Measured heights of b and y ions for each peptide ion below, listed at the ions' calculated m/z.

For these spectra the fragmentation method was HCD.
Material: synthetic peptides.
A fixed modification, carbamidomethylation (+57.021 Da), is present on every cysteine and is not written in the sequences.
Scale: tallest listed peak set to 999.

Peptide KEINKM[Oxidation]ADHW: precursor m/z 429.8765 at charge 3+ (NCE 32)
205.097 -> 822 [y1+]; 258.145 -> 133 [b2+]; 338.131 -> 44 [y5++]; 342.156 -> 999 [y2+]; 371.229 -> 311 [b3+]; 457.183 -> 444 [y3+]; 459.200 -> 200 [y7++]; 473.737 -> 67 [b8++]; 485.272 -> 222 [b4+]; 515.742 -> 178 [y8++]
528.220 -> 888 [y4+]; 542.266 -> 67 [b9++]; 580.264 -> 200 [y9++]; 613.367 -> 289 [b5+]; 675.255 -> 533 [y5+]; 803.350 -> 133 [y6+]; 917.393 -> 155 [y7+]

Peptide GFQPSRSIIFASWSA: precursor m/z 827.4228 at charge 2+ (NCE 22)
177.087 -> 192 [y2+]; 205.097 -> 115 [b2+]; 333.156 -> 307 [b3+]; 363.166 -> 577 [y3+]; 450.198 -> 423 [y4+]; 521.235 -> 269 [y5+]; 567.309 -> 115 [b10++]; 602.827 -> 384 [b11++]; 646.343 -> 577 [b12++]; 661.349 -> 230 [y12++]
668.304 -> 538 [y6+]; 725.378 -> 346 [y13++]; 739.383 -> 461 [b13++]; 760.374 -> 77 [b7+]; 781.388 -> 154 [y7+]; 782.899 -> 999 [b14++]; 873.458 -> 346 [b8+]; 986.542 -> 884 [b9+]; 1133.610 -> 500 [b10+]; 1204.647 -> 807 [b11+]
1291.679 -> 692 [b12+]; 1321.690 -> 307 [y12+]; 1477.759 -> 77 [b13+]

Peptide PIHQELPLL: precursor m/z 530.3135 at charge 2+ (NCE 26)
132.102 -> 150 [y1+]; 211.144 -> 160 [b2+]; 245.186 -> 40 [y2+]; 303.156 -> 20 [b5++]; 342.239 -> 370 [y3+]; 348.203 -> 30 [b3+]; 359.698 -> 170 [b6++]; 408.224 -> 999 [b7++]; 455.323 -> 20 [y4+]; 464.766 -> 150 [b8++]
476.262 -> 30 [b4+]; 605.304 -> 140 [b5+]; 718.388 -> 779 [b6+]; 815.441 -> 40 [b7+]; 928.525 -> 260 [b8+]

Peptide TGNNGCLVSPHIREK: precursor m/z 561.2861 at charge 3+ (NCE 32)
147.113 -> 120 [y1+]; 159.076 -> 410 [b2+]; 273.119 -> 120 [b3+]; 341.703 -> 280 [y5++]; 390.230 -> 519 [y6++]; 432.257 -> 180 [y3+]; 433.746 -> 599 [y7++]; 444.184 -> 40 [b5+]; 483.280 -> 290 [y8++]; 539.822 -> 420 [y9++]
545.341 -> 200 [y4+]; 619.837 -> 370 [y10++]; 648.348 -> 989 [y11++]; 682.399 -> 140 [y5+]; 705.370 -> 509 [y12++]; 762.391 -> 509 [y13++]; 779.452 -> 879 [y6+]; 790.902 -> 380 [y14++]; 866.484 -> 999 [y7+]; 965.553 -> 460 [y8+]
1078.637 -> 150 [y9+]

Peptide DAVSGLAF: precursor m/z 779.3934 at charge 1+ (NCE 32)
166.086 -> 163 [y1+]; 187.071 -> 803 [b2+]; 237.123 -> 836 [y2+]; 286.140 -> 999 [b3+]; 373.172 -> 836 [b4+]; 430.193 -> 912 [b5+]; 543.277 -> 662 [b6+]

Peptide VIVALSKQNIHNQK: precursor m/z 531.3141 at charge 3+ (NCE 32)
147.113 -> 110 [y1+]; 213.160 -> 320 [b2+]; 275.171 -> 20 [y2+]; 312.228 -> 60 [b3+]; 389.214 -> 100 [y3+]; 505.281 -> 40 [y8++]; 526.273 -> 200 [y4+]; 548.797 -> 190 [y9++]; 605.339 -> 250 [y10++]; 639.357 -> 40 [y5+]
640.857 -> 470 [y11++]; 690.391 -> 999 [y12++]; 746.933 -> 130 [y13++]; 753.400 -> 80 [y6+]; 881.459 -> 90 [y7+]; 1009.554 -> 20 [y8+]; 1096.586 -> 80 [y9+]

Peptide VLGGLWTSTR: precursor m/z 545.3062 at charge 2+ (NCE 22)
213.160 -> 380 [b2+]; 270.181 -> 40 [b3+]; 276.167 -> 10 [y2+]; 327.203 -> 70 [b4+]; 363.199 -> 30 [y3+]; 439.230 -> 40 [y8++]; 440.287 -> 110 [b5+]; 464.246 -> 120 [y4+]; 495.772 -> 160 [y9++]; 626.366 -> 40 [b6+]
650.326 -> 310 [y5+]; 763.410 -> 50 [y6+]; 820.431 -> 60 [y7+]; 877.453 -> 999 [y8+]; 990.537 -> 80 [y9+]